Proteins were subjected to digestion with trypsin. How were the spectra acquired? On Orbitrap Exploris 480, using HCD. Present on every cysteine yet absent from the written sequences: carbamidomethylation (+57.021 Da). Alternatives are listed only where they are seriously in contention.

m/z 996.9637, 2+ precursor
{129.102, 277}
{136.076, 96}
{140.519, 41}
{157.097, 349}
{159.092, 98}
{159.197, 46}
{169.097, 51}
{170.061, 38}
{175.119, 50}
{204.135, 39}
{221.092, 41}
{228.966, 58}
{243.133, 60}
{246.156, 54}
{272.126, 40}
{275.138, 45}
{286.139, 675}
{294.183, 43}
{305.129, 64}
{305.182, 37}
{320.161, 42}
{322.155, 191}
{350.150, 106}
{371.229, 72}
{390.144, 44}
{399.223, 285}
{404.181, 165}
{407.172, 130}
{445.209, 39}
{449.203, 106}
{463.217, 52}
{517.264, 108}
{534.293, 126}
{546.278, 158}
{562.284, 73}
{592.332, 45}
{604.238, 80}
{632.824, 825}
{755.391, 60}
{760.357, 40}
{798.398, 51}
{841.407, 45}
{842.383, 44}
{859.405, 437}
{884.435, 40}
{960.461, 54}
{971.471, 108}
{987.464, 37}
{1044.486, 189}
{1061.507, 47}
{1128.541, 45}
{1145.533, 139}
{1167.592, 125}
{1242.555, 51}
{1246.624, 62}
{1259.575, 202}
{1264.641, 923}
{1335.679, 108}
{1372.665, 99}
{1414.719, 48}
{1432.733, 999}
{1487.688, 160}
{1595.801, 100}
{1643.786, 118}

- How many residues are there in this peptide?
  Number of residues: 17.

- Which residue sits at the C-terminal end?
  Residue: arginine (R).

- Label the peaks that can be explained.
  175.119: y1 +R, 246.156: y2 +A, 546.278: y4 +NW, 859.405: y7 +PTD, 987.464: y8 +Q, 1044.486: y9 +G, 1145.533: y10 +T, 1259.575: y11 +N, 1372.665: y12 +L, 1487.688: y13 +D, 1643.786: y15 +GV, 350.150: b2 +WY, 407.172: b3 +G, 842.383: y7-NH3, 1242.555: y11-NH3, 322.155: a2, 272.126: int. GVD, 320.161: int. YGV, 136.076: imm(Y), 159.092: imm(W)

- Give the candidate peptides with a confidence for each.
  WYGVDLNTGQPTDNWAR (0.99)
Probable co-eluting peptide: GVELYPAPPVSEYSSLTGK [z=2] - 157.097: b2, 204.135: y2, 286.139: b3, 305.182: y3, 399.223: b4, 562.284: b5, 592.332: y6, 755.391: y7, 884.435: y8, 971.471: y9, 1167.592: y11, 1264.641: y12, 1335.679: y13, 1432.733: y14, 1595.801: y15